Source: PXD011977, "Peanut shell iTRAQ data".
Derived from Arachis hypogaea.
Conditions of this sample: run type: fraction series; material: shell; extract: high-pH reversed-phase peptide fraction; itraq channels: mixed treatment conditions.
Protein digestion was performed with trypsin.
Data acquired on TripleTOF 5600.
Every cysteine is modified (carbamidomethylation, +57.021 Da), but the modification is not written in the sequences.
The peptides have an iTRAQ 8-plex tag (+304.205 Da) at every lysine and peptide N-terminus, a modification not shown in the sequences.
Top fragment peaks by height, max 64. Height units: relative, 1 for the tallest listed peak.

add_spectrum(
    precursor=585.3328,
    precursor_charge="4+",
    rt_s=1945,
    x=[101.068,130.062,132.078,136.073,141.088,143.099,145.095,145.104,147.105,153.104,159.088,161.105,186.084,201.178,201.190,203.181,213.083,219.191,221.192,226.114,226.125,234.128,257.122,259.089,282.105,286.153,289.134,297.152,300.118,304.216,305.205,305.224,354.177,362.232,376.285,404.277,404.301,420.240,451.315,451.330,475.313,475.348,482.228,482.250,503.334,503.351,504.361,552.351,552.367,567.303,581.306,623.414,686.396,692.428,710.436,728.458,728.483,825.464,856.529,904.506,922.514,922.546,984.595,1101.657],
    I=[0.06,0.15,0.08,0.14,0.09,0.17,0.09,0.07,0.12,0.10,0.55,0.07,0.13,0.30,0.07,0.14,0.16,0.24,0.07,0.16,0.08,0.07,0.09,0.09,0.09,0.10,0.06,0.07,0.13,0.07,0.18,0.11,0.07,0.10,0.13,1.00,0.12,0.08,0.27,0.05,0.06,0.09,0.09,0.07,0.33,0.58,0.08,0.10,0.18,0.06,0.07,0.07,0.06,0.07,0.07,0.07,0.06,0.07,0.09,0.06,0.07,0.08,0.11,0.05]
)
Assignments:
y1	451.315
y2	552.367
y3	623.414
y4	710.436
y5	825.464
y6	922.514
b1	404.277
b2	503.351
b4	728.458
b6	856.529
b7	984.595
y4-H2O	692.428
y6-H2O	904.506
a1	376.285
a2	475.348
int(PDS)	300.118
int(PQAG)	354.177
int(PQAGQV)	581.306
Putative peptide: VVPQAGQVWFPDSATK
Reliability: very high
Competing matches: none in contention
PTMs: only the fixed ones
Elemental formula: C94[13C]14H168N26[15N]2O29
Theoretical neutral mass: 2337.2942 Da
Cleavages seen: 11 of 15
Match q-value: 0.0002
Residues the ladder does not order: P3-Q4, A5-G6, V8-F10